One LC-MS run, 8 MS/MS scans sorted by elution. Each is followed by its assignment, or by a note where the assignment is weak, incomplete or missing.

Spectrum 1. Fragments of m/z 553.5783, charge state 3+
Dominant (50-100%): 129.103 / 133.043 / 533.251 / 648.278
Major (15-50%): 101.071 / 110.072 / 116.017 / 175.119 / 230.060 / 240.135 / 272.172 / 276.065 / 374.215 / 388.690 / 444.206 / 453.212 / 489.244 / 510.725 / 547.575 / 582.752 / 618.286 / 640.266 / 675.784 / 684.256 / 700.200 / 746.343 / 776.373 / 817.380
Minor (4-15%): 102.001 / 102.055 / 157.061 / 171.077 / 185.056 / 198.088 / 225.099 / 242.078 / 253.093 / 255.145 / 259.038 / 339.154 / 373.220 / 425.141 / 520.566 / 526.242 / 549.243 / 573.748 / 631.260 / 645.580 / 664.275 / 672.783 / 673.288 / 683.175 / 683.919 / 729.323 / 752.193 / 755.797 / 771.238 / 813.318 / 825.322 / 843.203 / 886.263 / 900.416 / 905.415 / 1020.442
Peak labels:
y1	175.119
y3	374.215
y4	489.244
y5	618.286
y6	746.343
y7	817.380
y11^2	672.783
y6-NH3	729.323
y8-CH4SO	900.416
y11-NH3^2	664.275
b2-H2O	198.088
b5-H2O	549.243
b6-H2O^2	339.154
b7-NH3	825.322
a1	101.071
precursor-H2O^3	547.575
imm E	102.055
imm H	110.072
y11^2 M+1	673.288
Candidates, best first:
* QSVN[+0.9840]HQM[+15.9949]AQEDAQR	90%
* QSVNHQ[+0.9840]M[+15.9949]AQEDAQR	5%
Localization is not certain.

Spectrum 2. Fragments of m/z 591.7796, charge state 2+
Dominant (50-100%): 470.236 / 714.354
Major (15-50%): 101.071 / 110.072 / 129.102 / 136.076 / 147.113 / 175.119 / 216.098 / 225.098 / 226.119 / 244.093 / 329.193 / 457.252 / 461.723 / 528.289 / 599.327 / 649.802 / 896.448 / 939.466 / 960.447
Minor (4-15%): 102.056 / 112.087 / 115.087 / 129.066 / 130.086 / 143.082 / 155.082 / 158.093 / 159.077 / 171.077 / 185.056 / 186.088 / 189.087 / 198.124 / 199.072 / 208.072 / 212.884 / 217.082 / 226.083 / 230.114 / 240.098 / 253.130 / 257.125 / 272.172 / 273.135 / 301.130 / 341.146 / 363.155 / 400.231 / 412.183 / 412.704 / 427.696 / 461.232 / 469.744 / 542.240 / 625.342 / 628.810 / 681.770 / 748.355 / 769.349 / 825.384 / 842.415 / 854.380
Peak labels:
y1	175.119
y3	329.193
y4	400.231
y5	457.252
y6	528.289
y7	599.327
y8	714.354
y9	842.415
y10	939.466
y10^2	470.236
b2	244.093
b3	341.146
y1-NH3	158.093
y9-NH3	825.384
y10-NH3^2	461.723
b2-H2O	226.083
a2	216.098
int AA-CO	115.087
int AG	129.066
int AA	143.082
int PG	155.082
int PQ-CO	198.124
int PQ	226.119
int PQN[+0.9840]A	412.183
imm Q	101.071
imm E	102.056
imm R-NH3	112.087
Candidates, best first:
* NEPQN[+0.9840]AAGAPGR	99%

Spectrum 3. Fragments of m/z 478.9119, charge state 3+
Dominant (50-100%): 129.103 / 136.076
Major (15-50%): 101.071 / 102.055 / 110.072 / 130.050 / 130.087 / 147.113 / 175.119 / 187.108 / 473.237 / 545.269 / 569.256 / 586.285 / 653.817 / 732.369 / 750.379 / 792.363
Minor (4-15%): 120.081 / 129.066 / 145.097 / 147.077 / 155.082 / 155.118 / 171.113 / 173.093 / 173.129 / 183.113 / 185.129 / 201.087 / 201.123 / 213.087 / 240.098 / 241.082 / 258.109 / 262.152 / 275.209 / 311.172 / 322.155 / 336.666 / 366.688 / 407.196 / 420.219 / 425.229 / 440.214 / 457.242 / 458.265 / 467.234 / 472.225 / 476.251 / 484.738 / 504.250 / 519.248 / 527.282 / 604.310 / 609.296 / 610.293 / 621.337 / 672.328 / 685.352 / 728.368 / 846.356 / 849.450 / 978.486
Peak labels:
y1	147.113
y2	275.209
y4	621.337
y4^2	311.172
y5	750.379
y6	849.450
y6^2	425.229
y7	978.486
y10^2	653.817
b4	457.242
b5	586.285
b6	685.352
y1-H2O	129.103
y1-NH3	130.087
y3-NH3	476.251
y4-NH3	604.310
y5-H2O	732.369
y5-H2O^2	366.688
y8-NH3^2	545.269
y9-H2O^2	609.296
b2-NH3	183.113
b4-NH3	440.214
b5-NH3	569.256
precursor-NH3^3	473.237
imm Q	101.071
imm E	102.055
Candidates, best first:
* KAEQEVEQW[+31.9898]KK	90%

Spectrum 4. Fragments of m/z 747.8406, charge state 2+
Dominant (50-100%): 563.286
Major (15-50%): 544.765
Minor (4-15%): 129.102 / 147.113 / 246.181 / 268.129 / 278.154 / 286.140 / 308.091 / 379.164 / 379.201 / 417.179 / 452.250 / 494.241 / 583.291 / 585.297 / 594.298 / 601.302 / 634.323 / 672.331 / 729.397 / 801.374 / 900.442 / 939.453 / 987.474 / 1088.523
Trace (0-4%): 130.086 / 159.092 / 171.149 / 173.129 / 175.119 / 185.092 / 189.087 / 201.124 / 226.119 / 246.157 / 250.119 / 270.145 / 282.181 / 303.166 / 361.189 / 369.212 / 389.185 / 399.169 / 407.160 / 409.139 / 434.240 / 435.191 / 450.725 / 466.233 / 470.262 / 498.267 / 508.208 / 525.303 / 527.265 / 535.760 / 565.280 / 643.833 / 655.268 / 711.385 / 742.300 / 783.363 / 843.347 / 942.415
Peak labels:
y1	147.113
y2	246.181
y4	498.267
y5	585.297
y6	672.331
y7	801.374
y8	900.442
y8^2	450.725
y9	987.474
y9^2	494.241
y10	1088.523
y10^2	544.765
y11^2	594.298
y12^2	643.833
b3	308.091
b4	407.160
b5	508.208
y1-H2O	129.102
y1-NH3	130.086
y7-H2O	783.363
y10-H2O^2	535.760
a4	379.164
Candidates, best first:
* GC[+47.9847]VVTSVESSHDVK	90%

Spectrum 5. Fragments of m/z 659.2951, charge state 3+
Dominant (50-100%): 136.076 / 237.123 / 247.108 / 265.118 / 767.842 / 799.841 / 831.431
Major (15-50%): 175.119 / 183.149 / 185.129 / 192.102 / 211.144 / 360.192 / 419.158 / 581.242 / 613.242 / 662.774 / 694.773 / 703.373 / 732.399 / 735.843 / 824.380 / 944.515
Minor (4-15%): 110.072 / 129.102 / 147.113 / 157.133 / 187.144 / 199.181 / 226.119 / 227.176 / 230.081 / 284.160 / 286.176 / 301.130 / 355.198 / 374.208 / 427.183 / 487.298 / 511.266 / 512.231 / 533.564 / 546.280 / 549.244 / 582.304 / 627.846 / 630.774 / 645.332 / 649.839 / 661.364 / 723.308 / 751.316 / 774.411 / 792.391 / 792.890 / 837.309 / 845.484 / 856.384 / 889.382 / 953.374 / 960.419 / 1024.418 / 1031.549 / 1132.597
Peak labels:
y1	175.119
y7	723.308
y11^2	613.242
y12^2	694.773
y13^2	751.316
y14^2	799.841
y14^3	533.564
y15^2	856.384
b2	265.118
y10-CH4SO	1024.418
y11-CH4SO^2	581.242
y12-CH4SO^2	662.774
y14-CH4SO^2	767.842
y15-CH4SO^2	824.380
b2-H2O	247.108
b3-H2O	360.192
a2	237.123
int PLY	374.208
int PLYH	511.266
int PLYHA	582.304
imm H	110.072
imm Y	136.076
Candidates, best first:
* YTLPLYHAMM[+31.9898]GGSEM[+15.9949]AR	20%
* YTLPLYHAM[+31.9898]MGGSEM[+15.9949]AR	20%
Localization is not certain.

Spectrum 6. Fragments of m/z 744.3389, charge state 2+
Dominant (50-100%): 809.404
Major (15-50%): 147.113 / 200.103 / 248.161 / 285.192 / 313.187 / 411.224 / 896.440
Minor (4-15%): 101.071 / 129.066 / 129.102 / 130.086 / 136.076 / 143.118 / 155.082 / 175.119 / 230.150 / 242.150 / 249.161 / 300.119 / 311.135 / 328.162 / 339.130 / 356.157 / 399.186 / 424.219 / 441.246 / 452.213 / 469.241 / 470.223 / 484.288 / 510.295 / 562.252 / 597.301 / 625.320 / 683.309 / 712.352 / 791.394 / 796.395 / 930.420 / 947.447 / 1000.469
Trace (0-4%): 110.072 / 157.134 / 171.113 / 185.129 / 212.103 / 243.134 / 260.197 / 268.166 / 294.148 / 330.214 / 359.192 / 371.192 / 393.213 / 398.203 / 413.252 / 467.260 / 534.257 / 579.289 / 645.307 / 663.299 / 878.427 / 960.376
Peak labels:
y1	147.113
y2	248.161
y3	411.224
y4	510.295
y5	625.320
y6	712.352
y7	809.404
y8	896.440
b2	129.066
b3	200.103
b4	313.187
b5	441.246
y1-H2O	129.102
y1-NH3	130.086
y2-H2O	230.150
y3-H2O	393.213
y7-H2O	791.394
y8-H2O	878.427
b5-NH3	424.219
b10-H2O	960.376
a2	101.071
a4	285.192
a5	413.252
int AL-CO	157.134
int AL	185.129
int LQ	242.150
int PSD	300.119
int PSDV	399.186
int PSDVY	562.252
int PSDVYT	663.299
imm Y	136.076
Candidates, best first:
* AGALQC[+47.9847]SPSDVYTK	90%

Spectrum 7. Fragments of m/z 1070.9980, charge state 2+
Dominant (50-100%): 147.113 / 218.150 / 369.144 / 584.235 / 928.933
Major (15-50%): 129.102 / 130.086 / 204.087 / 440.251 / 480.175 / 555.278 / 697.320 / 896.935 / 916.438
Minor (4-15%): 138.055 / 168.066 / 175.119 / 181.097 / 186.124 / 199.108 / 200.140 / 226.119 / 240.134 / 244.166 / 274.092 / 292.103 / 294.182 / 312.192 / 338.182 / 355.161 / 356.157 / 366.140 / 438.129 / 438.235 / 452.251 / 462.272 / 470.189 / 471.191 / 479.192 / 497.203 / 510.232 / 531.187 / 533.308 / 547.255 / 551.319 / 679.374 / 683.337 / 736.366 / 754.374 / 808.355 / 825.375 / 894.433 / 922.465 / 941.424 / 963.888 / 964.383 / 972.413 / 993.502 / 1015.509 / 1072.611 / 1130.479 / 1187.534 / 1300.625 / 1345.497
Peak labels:
y1	147.113
y2	218.150
y3	369.144
y4	497.203
y5	584.235
y6	697.320
y7	825.375
y8	972.413
y10	1130.479
y1-H2O	129.102
y1-NH3	130.086
y2-H2O	200.140
y4-H2O	479.192
y4-NH3	480.175
y7-NH3	808.355
b3-H2O	240.134
b5-H2O	438.235
b6-H2O	551.319
b7-H2O	679.374
b9-H2O	922.465
b10-H2O	993.502
int PT-H2O	181.097
int PT	199.108
int PTI-H2O	294.182
int PTI	312.192
int SQC[+47.9847]A	438.129
int PTIQ	440.251
int PTIQD	555.278
int PTIQDQ	683.337
Candidates, best first:
* ASVPTIQDQASAM[+15.9949]QLSQC[+47.9847]AK	40%

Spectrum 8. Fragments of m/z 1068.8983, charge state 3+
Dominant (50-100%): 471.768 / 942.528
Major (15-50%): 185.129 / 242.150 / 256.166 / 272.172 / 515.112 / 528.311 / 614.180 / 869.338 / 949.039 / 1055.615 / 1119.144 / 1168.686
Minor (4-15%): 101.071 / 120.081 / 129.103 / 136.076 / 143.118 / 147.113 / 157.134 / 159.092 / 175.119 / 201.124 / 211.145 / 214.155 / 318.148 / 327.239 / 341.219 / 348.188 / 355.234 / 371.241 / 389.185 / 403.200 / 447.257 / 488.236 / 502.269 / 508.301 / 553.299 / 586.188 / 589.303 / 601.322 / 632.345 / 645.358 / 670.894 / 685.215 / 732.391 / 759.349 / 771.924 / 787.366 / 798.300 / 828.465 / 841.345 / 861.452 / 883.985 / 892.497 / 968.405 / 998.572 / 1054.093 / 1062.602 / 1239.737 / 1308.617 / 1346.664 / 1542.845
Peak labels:
y1	175.119
y2	272.172
y3	371.241
y4	508.301
y5	645.358
y6	732.391
y8	942.528
y8^2	471.768
y9	1055.615
y9^2	528.311
y11	1239.737
y12^2	670.894
y14	1542.845
y14^2	771.924
y15^2	828.465
y16^2	892.497
y17^2	949.039
y18^2	998.572
y19^2	1062.602
y20^2	1119.144
b2	185.129
b3	256.166
b4	355.234
b5	502.269
b6	589.303
b8	869.338
b9	968.405
b12	1308.617
y16-NH3^2	883.985
y19-NH3^2	1054.093
a2	157.134
a4	327.239
a8	841.345
int LS	201.124
int IP	211.145
int LQ-CO	214.155
int LQ	242.150
int AVM[+15.9949]	318.148
int VLQ	341.219
int M[+15.9949]SC[+47.9847]E	515.112
imm Q	101.071
Candidates, best first:
* ALAVM[+15.9949]SC[+47.9847]EVLQVLQLSDTAIIPISHHVPR	85%

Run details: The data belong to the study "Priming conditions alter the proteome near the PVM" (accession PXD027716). Sampled organism(s): Mus musculus. Sample conditions: strain: T. gondii ME49 expressing GFP and luciferase; material: bone marrow-derived dendritic cells; treatment: Toxoplasma gondii infection; time: 2 h post-infection. The digesting enzyme was trypsin. Instrument: Q Exactive HF (fragmentation by HCD).